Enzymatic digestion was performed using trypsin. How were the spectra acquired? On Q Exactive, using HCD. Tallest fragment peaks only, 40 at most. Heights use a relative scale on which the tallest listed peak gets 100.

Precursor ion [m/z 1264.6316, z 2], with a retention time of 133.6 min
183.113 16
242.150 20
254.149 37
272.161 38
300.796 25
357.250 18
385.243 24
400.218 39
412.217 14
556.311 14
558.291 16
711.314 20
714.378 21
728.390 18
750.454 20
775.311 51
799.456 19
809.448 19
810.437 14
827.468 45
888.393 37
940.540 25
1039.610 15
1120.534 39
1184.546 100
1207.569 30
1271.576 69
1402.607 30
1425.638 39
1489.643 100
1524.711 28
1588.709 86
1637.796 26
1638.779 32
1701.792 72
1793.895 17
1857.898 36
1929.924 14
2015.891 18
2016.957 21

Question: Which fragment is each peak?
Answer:
- 775.311: y6
- 888.393: y7
- 1184.546: y10
- 1271.576: y11
- 1402.607: y12
- 1489.643: y13
- 1588.709: y14
- 1701.792: y15
- 1857.898: y17
- 272.161: b3
- 385.243: b4
- 728.390: b8
- 827.468: b9
- 940.540: b10
- 1039.610: b11
- 711.314: y6-CH4SO
- 1207.569: y11-CH4SO
- 1425.638: y13-CH4SO
- 1524.711: y14-CH4SO
- 1637.796: y15-CH4SO
- 1793.895: y17-CH4SO
- 1120.534: y21-NH3(2+)
- 183.113: b2-H2O
- 254.149: b3-H2O
- 809.448: b9-H2O
- 810.437: b9-NH3
- 357.250: a4
- 242.150: LQ internal
- 400.218: SALQ internal

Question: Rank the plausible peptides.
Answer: ISALQSAGVIVSMSPAQLGTC(cam)M(ox)YK (near certain, 99%)

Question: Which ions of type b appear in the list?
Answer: b3, b4, b8, b9, b10 and b11.

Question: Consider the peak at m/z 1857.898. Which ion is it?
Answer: The signal at m/z 1857.898 corresponds to y17, namely the last 17 residues (GVIVSMSPAQLGTCMYK), charge 1+.

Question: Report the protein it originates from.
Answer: Succinate--CoA ligase [ADP/GDP-forming] subunit alpha, mitochondrial (Suclg1, P13086), residues 315 to 338.

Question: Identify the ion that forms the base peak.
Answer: The signal at m/z 1489.643 is annotated y13: the last 13 residues (SMSPAQLGTCMYK), charge 1+.